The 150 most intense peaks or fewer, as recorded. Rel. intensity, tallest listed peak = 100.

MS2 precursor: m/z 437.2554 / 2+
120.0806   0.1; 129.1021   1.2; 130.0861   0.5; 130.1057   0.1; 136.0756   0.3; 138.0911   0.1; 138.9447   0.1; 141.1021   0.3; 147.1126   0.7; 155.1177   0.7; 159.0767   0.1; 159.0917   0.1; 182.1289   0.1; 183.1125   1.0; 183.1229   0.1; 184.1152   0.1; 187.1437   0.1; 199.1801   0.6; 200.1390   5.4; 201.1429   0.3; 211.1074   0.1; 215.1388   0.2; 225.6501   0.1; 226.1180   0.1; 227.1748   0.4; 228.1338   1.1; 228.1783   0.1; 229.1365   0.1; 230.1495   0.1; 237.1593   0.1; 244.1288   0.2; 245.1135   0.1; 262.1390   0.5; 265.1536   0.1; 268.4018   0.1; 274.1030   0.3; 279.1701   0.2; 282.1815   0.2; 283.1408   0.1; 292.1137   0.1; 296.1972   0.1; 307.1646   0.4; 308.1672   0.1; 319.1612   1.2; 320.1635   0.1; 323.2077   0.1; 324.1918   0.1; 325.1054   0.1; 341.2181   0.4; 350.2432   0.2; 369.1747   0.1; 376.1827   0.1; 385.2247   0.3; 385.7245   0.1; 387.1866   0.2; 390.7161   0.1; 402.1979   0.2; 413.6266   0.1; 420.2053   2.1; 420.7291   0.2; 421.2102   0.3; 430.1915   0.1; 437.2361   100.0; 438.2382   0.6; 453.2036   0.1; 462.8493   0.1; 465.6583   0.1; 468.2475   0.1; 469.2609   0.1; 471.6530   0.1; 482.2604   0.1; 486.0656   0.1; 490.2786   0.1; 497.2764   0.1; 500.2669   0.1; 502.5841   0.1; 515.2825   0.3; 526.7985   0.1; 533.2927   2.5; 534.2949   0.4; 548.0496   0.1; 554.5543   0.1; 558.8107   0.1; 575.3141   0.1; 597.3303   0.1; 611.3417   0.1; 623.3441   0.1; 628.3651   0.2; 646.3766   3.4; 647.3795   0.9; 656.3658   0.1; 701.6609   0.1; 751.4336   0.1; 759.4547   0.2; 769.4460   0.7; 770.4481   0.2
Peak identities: 129.10 y1-H2O, 130.09 y1-NH3, 130.11 y1-H2O M+1, 147.11 y1, 159.08 TG internal, 187.14 LT-CO internal, 199.18 LL-CO internal, 200.14 a2, 201.14 a2 M+1, 211.11 b2-NH3, 215.14 LT internal, 227.17 LL internal, 228.13 b2, 228.18 LL internal M+1, 229.14 b2 M+1, 244.13 y2-H2O, 245.11 y2-NH3, 262.14 y2, 274.10 TGD internal, 319.16 y3, 320.16 y3 M+1, 323.21 b3-H2O, 324.19 b3-NH3, 341.22 b3, 387.19 LTGD internal, 402.20 y4-H2O, 420.21 y4, 421.21 y4 M+1, 515.28 y5-H2O, 533.29 y5, 534.29 y5 M+1, 628.37 y6-H2O, 646.38 y6, 647.38 y6 M+1, 759.45 y7
Best match: NLLLTGDK
P(correct): 99%
Mass error: -0.6 ppm
Neutral mass: 872.496 Da
Peptide ends: one end was not made by the enzyme
Residues whose order the peaks leave open: none

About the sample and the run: Protease: trypsin. Fragment spectra were generated by HCD and measured on Orbitrap Exploris 480.